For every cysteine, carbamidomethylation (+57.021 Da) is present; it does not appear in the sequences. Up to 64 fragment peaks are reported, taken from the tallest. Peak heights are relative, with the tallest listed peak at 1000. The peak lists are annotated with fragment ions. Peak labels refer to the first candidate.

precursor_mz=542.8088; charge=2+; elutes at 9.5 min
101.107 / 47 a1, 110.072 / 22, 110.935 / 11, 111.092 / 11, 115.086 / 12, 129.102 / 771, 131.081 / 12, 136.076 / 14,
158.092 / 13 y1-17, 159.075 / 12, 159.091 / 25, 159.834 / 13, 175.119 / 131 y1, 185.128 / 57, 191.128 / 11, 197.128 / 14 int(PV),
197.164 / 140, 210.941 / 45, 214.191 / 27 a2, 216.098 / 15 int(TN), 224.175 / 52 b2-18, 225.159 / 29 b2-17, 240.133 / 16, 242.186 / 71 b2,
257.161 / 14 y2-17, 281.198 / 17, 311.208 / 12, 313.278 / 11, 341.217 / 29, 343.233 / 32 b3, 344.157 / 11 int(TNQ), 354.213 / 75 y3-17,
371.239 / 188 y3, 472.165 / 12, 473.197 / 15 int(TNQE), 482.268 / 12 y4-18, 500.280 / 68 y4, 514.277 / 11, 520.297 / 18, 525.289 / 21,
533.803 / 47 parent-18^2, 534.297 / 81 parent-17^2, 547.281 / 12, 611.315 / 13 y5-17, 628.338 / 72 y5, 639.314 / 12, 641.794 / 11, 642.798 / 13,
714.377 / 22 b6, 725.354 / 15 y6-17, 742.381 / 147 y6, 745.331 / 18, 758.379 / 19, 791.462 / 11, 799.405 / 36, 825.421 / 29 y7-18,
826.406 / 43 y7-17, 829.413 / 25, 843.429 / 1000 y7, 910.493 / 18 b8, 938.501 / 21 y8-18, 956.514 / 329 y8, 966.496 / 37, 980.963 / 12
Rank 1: KITNQEPVR
Estimated probability: 0.99
Runners-up: none found
Modifications: none; Molecular formula: C46H81N15O15; Precursor error: -0.6 ppm; Matched intensity: 64%; Protein: Uncharacterized protein LOC116289900 (LOC116289900, A0A6P8HAR1); Protein positions: 123-131; Observed mass: 1083.603 Da; Residues whose order the peaks leave open: P7-V8

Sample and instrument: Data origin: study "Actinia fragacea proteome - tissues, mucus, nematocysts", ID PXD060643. The sample was sourced from Actinia fragacea. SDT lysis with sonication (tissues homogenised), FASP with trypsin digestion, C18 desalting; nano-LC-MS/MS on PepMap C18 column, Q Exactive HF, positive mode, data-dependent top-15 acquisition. Experimental condition: material: nematocysts; extract: SDT buffer protein extract, trypsin digest. Digest: trypsin. Which instrument? Q Exactive HF.